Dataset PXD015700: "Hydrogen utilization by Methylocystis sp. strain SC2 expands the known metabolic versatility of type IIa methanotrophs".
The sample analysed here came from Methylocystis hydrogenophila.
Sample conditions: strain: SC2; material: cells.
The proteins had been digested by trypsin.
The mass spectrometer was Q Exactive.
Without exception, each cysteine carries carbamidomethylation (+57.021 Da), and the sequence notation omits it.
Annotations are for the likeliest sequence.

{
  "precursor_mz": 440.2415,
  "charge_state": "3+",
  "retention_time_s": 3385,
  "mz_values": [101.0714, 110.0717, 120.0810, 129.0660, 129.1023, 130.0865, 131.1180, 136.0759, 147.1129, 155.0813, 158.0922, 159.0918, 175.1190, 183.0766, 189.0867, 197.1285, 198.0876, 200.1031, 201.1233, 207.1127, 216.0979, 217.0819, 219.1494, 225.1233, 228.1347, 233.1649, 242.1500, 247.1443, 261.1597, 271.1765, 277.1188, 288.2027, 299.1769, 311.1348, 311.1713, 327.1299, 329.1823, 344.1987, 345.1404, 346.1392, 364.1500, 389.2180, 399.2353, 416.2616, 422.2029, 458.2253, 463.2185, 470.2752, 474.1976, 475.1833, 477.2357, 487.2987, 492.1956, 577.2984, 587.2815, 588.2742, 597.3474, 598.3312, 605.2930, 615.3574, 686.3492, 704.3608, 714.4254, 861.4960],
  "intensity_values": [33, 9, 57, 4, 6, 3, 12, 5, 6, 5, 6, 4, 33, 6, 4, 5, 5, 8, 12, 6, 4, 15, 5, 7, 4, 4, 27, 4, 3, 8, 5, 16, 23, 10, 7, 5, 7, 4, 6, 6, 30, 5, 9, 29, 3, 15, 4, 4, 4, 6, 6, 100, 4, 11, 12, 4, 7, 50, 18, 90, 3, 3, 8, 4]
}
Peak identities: {"101.0714": "imm Q", "120.0810": "imm F", "158.0922": "y1-NH3", "175.1190": "y1", "189.0867": "int(SE-CO)", "198.0876": "int(QS-H2O)", "200.1031": "int(QA)", "216.0979": "int(QS)", "217.0819": "int(SE)", "219.1494": "int(FV-CO)", "225.1233": "b2-NH3", "228.1347": "int(VQ)", "242.1500": "b2", "247.1443": "int(FV)", "271.1765": "y2-NH3", "277.1188": "int(EF)", "288.2027": "y2", "311.1713": "b3-H2O", "327.1299": "int(QSE-H2O)", "329.1823": "b3", "345.1404": "int(QSE)", "346.1392": "int(SEF-H2O)", "364.1500": "int(SEF)", "399.2353": "y3-NH3", "416.2616": "y3", "458.2253": "b4", "463.2185": "int(SEFV)", "470.2752": "y4-NH3", "487.2987": "y4", "577.2984": "a5", "587.2815": "b5-H2O", "598.3312": "y5-NH3", "605.2930": "b5", "615.3574": "y5", "686.3492": "b6-H2O", "704.3608": "b6", "714.4254": "y6", "861.4960": "y7"}
Ranked matches:
1) LQSEFVQAQLR, almost certain, 99%
Formula: C58H95N17O18
Calculated monoisotopic mass: 1317.7041 Da
Mass error: -1.1 ppm
Share of listed intensity explained: 80%
Bonds covered: 9 of 10
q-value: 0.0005
Precursor neutral mass: 1317.703 Da